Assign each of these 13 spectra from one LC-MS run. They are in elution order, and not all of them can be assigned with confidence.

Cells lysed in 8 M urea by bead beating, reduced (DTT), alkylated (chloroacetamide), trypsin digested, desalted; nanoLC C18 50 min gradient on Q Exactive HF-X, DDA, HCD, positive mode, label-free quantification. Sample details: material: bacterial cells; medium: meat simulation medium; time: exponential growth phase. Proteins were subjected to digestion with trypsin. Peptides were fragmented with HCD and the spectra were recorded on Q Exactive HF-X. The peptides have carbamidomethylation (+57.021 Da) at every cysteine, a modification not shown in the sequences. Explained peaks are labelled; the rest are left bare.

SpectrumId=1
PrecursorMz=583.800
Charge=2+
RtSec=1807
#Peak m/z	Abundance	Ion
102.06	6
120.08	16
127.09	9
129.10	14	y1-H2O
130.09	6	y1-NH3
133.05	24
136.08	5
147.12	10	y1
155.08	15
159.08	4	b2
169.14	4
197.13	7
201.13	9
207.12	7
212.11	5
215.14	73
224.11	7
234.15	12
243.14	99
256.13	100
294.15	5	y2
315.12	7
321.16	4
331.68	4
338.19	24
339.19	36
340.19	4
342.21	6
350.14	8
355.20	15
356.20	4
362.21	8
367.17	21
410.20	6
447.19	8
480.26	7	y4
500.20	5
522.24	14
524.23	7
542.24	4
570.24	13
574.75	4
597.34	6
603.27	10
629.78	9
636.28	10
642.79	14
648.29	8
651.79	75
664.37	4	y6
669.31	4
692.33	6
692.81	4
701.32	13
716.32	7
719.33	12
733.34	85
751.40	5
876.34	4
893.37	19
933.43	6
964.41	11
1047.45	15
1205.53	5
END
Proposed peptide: TGDQTAISVM[+15.9949]K - favoured

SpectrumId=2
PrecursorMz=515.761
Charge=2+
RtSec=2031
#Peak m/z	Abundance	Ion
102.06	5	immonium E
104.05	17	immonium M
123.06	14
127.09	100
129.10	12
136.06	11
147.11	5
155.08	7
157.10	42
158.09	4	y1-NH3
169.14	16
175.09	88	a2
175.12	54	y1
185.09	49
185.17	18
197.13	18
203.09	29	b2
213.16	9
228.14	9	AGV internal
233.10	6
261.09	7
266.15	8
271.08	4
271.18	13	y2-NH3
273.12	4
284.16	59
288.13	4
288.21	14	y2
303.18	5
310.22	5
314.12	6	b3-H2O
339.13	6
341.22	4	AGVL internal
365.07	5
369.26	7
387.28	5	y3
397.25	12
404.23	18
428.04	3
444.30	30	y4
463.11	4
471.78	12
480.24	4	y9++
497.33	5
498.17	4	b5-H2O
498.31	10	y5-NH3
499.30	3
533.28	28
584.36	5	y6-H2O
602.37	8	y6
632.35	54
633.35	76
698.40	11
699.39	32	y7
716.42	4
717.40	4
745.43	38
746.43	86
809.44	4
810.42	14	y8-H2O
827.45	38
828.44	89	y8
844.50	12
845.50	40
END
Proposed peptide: AMEN[-17.0265]SAGVLR - favoured

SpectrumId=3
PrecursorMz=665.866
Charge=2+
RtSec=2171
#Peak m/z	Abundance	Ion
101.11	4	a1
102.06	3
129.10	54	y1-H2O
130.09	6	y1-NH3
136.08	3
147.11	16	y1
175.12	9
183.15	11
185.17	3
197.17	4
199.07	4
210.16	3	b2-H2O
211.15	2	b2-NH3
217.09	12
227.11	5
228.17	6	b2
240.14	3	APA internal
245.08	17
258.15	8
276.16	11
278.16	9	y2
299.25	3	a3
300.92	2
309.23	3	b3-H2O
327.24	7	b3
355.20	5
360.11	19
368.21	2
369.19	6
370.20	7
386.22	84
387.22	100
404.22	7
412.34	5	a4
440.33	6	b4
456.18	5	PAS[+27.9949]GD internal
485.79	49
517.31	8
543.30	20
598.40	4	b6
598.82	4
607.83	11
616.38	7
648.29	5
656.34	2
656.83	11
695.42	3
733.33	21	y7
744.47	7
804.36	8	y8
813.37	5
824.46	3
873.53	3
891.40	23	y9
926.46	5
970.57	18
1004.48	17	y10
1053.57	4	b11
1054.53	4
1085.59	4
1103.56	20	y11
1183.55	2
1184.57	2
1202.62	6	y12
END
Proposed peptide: KVVISAPAS[+27.9949]GDMK - probable

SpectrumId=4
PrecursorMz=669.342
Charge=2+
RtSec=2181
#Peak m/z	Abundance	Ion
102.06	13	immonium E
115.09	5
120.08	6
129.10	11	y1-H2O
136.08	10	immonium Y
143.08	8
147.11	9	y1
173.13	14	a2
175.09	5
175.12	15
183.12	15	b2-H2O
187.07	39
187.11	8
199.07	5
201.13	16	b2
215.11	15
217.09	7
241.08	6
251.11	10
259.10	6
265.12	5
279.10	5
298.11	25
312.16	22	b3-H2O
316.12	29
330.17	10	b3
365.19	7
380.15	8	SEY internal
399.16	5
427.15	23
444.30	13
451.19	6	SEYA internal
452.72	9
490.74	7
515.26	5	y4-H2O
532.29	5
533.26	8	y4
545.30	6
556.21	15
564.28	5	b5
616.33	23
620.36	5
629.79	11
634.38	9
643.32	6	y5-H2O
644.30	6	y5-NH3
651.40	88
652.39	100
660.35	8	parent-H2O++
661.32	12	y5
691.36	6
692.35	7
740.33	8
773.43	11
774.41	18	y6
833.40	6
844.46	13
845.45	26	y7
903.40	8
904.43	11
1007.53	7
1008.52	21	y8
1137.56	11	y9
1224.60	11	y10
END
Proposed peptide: LSEYALQQ[+0.9840]QEK - uncertain; or LSEYALQQQ[+0.9840]EK - outside chance; or LSEYALQ[+0.9840]QQEK - outside chance
Same sequence; the site is what is uncertain.

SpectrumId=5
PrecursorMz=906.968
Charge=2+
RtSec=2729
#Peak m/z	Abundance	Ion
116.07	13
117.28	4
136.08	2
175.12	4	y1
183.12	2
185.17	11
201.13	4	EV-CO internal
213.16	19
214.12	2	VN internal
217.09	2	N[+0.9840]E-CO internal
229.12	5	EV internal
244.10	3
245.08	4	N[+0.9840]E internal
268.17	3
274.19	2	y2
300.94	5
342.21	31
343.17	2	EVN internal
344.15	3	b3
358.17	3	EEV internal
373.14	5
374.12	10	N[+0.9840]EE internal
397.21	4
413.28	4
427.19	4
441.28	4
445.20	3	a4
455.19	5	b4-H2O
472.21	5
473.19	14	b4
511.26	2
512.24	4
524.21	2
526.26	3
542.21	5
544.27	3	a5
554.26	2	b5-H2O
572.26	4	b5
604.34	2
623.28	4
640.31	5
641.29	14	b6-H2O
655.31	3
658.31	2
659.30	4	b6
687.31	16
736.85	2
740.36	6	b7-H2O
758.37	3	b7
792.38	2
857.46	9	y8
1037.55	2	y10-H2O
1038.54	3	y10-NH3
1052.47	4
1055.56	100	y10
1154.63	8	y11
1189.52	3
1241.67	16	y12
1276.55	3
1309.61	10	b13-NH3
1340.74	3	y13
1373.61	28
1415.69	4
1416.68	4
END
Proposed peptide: VN[+0.9840]EEVSVPTPSGEVNVR - favoured

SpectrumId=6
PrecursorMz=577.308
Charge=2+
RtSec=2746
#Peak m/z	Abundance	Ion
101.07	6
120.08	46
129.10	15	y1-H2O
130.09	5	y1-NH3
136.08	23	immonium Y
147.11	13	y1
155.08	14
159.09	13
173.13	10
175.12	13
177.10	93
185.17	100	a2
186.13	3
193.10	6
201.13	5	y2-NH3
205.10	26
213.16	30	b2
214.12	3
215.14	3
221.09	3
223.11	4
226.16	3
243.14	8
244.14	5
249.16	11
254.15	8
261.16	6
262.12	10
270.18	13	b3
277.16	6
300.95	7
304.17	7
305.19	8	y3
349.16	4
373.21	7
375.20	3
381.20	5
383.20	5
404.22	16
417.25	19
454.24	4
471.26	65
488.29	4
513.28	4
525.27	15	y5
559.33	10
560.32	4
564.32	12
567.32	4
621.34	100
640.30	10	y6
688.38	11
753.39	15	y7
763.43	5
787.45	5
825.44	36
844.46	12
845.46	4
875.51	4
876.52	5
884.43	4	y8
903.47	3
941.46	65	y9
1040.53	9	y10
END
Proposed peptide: LVGMLDGYSAK - secure

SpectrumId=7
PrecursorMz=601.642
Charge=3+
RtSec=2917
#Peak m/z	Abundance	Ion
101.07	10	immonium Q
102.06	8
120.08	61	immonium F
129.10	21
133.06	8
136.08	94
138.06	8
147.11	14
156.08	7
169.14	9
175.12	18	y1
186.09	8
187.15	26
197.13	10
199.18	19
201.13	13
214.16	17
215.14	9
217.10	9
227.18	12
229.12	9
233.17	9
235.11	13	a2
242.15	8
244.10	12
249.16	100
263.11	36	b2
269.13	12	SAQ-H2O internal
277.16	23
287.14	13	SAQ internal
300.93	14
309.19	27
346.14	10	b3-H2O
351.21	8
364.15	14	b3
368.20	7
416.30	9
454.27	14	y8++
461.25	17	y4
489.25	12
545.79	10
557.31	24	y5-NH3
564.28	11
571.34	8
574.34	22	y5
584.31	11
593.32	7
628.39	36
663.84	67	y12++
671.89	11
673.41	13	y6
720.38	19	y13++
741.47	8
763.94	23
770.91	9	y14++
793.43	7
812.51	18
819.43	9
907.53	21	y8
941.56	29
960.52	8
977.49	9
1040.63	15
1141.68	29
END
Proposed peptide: FDTLGGW[+31.9898]SPHVLSAQR - outside chance

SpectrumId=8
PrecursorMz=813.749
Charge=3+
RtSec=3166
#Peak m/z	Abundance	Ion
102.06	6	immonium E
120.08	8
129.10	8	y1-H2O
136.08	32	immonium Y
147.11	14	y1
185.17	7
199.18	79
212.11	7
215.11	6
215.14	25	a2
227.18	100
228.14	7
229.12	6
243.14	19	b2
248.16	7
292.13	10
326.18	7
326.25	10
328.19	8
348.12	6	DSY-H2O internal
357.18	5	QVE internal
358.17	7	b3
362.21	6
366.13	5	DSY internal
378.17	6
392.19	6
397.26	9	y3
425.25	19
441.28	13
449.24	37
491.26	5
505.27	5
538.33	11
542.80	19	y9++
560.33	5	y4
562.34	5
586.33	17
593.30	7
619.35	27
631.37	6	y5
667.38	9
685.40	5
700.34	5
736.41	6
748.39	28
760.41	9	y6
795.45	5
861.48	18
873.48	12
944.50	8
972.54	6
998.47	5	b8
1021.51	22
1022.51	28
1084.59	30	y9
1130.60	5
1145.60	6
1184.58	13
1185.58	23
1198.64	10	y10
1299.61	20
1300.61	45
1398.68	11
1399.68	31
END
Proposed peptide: LEDSYYQVELNPNLEAYHLK at M+1 - secure

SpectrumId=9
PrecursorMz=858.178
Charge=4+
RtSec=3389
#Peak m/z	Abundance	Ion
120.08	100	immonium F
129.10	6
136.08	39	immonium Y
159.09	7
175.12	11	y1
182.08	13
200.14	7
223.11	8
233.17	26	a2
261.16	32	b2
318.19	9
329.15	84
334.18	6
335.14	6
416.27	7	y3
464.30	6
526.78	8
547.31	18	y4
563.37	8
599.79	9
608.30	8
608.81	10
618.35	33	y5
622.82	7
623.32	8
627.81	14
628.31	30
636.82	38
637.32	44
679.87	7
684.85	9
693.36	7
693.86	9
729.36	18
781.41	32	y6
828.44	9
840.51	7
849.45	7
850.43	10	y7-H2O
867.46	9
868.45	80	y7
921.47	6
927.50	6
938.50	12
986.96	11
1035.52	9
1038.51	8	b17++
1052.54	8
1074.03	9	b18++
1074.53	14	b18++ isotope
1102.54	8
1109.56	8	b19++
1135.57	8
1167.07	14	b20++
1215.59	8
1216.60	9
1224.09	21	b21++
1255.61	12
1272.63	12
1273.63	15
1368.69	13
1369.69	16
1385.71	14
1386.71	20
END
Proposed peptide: IFVDPHIDYFTANRQEEAADNISYAMQLR at M+2 - probable

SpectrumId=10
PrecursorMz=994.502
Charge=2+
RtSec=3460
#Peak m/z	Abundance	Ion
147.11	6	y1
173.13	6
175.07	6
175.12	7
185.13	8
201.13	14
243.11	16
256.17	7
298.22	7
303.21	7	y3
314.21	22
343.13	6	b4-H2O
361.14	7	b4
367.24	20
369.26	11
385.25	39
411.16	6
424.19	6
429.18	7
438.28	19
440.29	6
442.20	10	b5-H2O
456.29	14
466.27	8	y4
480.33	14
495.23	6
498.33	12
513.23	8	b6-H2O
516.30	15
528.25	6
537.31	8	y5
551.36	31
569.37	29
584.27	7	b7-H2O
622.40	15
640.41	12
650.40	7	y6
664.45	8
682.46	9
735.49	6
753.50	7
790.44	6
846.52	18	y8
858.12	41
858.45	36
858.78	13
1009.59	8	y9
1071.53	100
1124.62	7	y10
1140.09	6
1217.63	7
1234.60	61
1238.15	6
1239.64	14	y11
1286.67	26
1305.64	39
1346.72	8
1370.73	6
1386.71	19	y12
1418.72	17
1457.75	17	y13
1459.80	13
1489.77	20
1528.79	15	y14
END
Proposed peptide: TGN[+0.9840]SVAAFDDYPVLAYGVK - probable

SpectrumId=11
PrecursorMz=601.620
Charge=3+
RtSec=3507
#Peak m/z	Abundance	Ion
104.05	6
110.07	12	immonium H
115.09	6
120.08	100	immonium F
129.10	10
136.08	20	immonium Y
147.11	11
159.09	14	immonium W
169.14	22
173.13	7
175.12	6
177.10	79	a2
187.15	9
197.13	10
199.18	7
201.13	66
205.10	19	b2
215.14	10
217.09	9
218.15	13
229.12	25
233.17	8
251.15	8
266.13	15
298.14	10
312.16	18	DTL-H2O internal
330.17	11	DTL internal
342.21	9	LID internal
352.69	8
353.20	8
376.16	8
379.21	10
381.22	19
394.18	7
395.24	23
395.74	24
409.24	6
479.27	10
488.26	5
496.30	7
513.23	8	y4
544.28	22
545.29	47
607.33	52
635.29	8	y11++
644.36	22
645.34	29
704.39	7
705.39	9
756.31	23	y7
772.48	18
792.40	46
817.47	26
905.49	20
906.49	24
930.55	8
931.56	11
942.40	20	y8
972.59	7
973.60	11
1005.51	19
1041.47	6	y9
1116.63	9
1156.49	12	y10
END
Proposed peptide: GFDTLIDVWGADHHGY - secure

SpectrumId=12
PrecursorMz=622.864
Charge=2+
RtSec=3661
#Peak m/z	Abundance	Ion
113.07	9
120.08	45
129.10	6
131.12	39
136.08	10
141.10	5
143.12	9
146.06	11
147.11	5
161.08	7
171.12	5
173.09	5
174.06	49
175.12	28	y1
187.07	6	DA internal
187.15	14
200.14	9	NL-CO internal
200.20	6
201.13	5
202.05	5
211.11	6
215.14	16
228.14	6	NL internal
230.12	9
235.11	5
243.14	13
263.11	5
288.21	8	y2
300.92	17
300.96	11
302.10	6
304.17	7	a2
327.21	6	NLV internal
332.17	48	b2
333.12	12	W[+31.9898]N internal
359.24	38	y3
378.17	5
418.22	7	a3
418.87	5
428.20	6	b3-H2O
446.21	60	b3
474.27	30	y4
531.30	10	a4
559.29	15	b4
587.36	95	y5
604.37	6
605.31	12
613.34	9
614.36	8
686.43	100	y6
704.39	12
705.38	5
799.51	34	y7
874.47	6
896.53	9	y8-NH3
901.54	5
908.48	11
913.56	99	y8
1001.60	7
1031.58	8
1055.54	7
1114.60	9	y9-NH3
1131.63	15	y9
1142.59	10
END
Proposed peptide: LW[+31.9898]NLVLDALR - probable

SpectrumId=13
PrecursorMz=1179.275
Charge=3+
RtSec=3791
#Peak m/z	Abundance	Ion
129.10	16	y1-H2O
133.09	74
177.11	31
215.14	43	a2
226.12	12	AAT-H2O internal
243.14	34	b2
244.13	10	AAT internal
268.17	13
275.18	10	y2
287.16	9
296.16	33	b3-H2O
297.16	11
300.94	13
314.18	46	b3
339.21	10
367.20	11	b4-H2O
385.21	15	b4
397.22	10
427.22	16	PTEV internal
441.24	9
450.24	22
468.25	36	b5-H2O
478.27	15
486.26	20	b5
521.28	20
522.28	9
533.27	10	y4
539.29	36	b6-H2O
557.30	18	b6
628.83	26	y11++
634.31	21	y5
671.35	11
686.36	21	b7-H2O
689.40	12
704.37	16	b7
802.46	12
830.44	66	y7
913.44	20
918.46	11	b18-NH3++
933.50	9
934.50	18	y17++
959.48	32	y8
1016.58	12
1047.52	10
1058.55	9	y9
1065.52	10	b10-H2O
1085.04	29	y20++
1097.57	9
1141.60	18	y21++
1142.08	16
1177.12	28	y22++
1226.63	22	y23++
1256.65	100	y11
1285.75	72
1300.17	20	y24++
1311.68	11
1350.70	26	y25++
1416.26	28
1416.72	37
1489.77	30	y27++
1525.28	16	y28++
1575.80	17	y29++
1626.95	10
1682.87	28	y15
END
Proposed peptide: ELAATAFMTFVAIGEDGKPTEVPTVEPVTEEQK at M+1 - secure